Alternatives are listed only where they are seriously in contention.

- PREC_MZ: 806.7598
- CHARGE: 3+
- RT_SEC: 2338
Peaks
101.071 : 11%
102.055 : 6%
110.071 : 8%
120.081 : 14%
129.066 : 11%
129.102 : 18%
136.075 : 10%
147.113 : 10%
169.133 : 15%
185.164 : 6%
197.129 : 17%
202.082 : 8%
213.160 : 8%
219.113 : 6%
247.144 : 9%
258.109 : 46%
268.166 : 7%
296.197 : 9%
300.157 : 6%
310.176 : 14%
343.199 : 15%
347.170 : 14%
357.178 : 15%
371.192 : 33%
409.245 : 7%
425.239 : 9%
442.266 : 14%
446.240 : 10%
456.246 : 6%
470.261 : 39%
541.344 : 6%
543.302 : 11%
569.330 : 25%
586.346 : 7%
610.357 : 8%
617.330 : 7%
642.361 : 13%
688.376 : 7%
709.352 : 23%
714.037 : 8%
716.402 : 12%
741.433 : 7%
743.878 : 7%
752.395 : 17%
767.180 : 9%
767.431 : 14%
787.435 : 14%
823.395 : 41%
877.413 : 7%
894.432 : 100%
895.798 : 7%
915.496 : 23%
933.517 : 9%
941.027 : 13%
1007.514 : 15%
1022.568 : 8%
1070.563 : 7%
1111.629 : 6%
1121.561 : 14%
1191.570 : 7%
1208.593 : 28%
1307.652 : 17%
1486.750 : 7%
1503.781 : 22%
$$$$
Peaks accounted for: y1 = 147.113 | y2 = 310.176 | y3 = 409.245 | y6 = 709.352 | y7 = 823.395 | y8 = 894.432 | y9 = 1007.514 | y10 = 1121.561 | y11 = 1208.593 | y12 = 1307.652 | y14 = 1503.781 | y14 2+ = 752.395 | b2 = 129.066 | b3 = 258.109 | b4 = 371.192 | b5 = 470.261 | b6 = 569.330 | b7 = 716.402 | b8 = 787.435 | b9 = 915.496 | y1-H2O = 129.102 | y8-NH3 = 877.413 | y11-NH3 = 1191.570 | y14-NH3 = 1486.750 | y14-NH3 2+ = 743.878 | a2 = 101.071 | a4 = 343.199 | a5 = 442.266 | internal PV-CO = 169.133 | internal IV-CO = 185.164 | internal PV = 197.129 | internal SN = 202.082 | internal IV = 213.160 | internal FA = 219.113 | internal VF = 247.144 | internal PVV = 296.197 | internal GEI = 300.157 | internal FAQ = 347.170 | internal VFAQ = 446.240 | internal PVVSNI = 610.357 | Imm-E = 102.055 | Imm-F = 120.081 | Imm-Y = 136.075
Ranking: {"AGEIVVFAQPVVSNIANGNEVYK": 0.99}
PTMs: none | Formula: C109H172N28O34 | Theoretical neutral mass: 2417.2591 Da | Matched intensity: 80% | Bond coverage: 18 of 22 | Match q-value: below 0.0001 | Order not shown by the fragments: A1-G2, P10-V11, G18-E20

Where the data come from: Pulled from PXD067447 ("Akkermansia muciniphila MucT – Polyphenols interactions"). The specimen is from Akkermansia muciniphila ATCC BAA-835. Experimental condition: strain: MucT (ATCC BAA-835); material: cells; medium: basal medium; treatment: vehicle control; time: 12 h. Proteolytic enzyme: trypsin. Measured on Orbitrap Exploris 480 (HCD).